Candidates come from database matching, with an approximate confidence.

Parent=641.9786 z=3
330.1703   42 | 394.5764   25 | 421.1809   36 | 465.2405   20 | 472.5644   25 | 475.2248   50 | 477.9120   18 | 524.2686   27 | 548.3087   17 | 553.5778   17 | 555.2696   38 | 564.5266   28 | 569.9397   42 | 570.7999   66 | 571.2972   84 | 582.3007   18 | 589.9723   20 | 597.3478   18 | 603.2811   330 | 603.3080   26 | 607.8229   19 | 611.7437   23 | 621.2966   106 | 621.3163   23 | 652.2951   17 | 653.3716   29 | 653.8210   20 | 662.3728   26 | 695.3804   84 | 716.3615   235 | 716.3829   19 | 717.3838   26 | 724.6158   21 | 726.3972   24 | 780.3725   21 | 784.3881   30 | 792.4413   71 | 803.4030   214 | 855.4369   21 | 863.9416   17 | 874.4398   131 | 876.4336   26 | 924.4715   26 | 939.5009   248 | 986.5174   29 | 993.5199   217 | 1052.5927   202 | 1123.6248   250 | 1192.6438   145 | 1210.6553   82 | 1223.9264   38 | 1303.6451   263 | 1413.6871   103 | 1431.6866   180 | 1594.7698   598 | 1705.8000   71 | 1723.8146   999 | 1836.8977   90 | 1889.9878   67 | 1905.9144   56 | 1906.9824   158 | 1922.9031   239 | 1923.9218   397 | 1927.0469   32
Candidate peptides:
1. SLEYQYFPFKPEGYR | high, 99%
Modified residues: none | Error: -3.3 ppm | Matched intensity: 52% | Bonds covered: 8 of 14 | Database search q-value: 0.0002 | Precursor neutral mass: 1922.914 Da | Order not fixed by the main ion series: P8-K10, P11-R15
Marked peaks: 1723.8146 [y_13], 1594.7698 [y_12], 603.2811 [b_5-H2O], 1303.6451 [b_10], 716.3615 [y_11^2], 993.5199 [y_8], 1431.6866 [y_11], 621.2966 [b_5], 1413.6871 [y_11-H2O], 1836.8977 [y_14], 571.2972 [y_9^2 13C], 1705.8000 [y_13-H2O], 570.7999 [y_9^2], 475.2248 [b_4-H2O], 330.1703 [b_3]

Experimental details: The digest was prepared with trypsin. Instrument for these spectra: timsTOF Pro.